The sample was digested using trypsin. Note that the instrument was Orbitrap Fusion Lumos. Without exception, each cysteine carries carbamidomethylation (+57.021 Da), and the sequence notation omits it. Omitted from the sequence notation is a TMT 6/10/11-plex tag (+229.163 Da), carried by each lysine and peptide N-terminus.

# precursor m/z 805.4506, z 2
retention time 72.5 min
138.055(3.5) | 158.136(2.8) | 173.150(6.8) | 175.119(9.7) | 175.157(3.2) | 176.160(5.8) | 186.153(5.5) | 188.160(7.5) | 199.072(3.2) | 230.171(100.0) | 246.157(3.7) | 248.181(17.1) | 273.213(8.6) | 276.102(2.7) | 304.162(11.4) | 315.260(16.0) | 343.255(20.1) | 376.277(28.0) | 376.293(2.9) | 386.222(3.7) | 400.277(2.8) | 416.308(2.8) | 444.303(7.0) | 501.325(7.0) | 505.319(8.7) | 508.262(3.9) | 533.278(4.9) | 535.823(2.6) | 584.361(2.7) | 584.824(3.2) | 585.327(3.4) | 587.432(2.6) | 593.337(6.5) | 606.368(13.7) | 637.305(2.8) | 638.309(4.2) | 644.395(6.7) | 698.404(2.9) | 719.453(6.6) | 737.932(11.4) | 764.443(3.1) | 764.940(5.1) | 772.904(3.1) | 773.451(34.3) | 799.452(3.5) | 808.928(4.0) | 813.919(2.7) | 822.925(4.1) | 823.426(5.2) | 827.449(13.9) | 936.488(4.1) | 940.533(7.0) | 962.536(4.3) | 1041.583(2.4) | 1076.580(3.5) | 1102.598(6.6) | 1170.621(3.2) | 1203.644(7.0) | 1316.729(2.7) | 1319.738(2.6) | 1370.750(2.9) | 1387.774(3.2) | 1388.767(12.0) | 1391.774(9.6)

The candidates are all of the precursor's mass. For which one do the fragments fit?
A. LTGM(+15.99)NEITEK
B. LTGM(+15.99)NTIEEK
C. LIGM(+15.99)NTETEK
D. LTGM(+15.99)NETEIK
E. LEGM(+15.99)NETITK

Chosen: A (LTGM(+15.99)NEITEK).

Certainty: confident, 99%
Ions assigned: cleaved tag (230.171); a1 (315.260); b1 (343.255); y1 (376.277); a2 (416.308); b2 (444.303); b3 (501.325); y2 (505.319); b4-64 (584.361); y3 (606.368); b5-64 (698.404); y4 (719.453); precursor-64^2 (773.451); b6-64 (827.449); b7-64 (940.533); y6 (962.536); b8-64 (1041.583); y8-64 (1102.598); b9-64 (1170.621); y9-64 (1203.644)